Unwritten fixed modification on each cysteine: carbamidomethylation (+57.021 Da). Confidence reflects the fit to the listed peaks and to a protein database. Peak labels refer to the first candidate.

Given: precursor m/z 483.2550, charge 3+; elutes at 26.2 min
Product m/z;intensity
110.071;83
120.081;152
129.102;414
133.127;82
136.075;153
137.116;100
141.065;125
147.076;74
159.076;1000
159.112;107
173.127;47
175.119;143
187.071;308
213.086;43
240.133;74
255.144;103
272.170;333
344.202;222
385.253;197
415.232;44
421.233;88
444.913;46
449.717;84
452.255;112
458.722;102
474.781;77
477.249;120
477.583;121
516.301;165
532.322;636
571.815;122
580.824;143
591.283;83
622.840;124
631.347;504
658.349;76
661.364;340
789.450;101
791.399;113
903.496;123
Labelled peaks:
m/z 175.119: y1
m/z 272.170: y2
m/z 385.253: y3
m/z 532.322: y4
m/z 661.364: y5
m/z 789.450: y6
m/z 903.496: y7
m/z 452.255: y7++
m/z 516.301: y8++
m/z 580.824: y9++
m/z 631.347: y10++
m/z 421.233: y10+++
m/z 444.913: y11+++
m/z 187.071: b2
m/z 458.722: b8++
m/z 255.144: y2-NH3
m/z 571.815: y9-H2O++
m/z 622.840: y10-NH3++
m/z 658.349: y11-NH3++
m/z 449.717: b8-H2O++
m/z 159.076: a2
m/z 477.249: p-H2O+++
m/z 477.583: p-NH3+++
m/z 120.081: F immonium
Peptide call: DATEKNKEFLPR
Estimated probability: 0.99
Mods: none
Precursor mass error: -2.4 ppm
Explained intensity: 74%
From protein: WD repeat-containing protein 75 (WDR75, Q8IWA0)
Protein positions: 277-288
Taxon: Homo sapiens
Observed mass: 1446.743 Da
Stretches of unproven order: none

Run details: The sample under study is from Homo sapiens. The peptides come from proteins digested with trypsin. For these spectra the fragmentation method was HCD.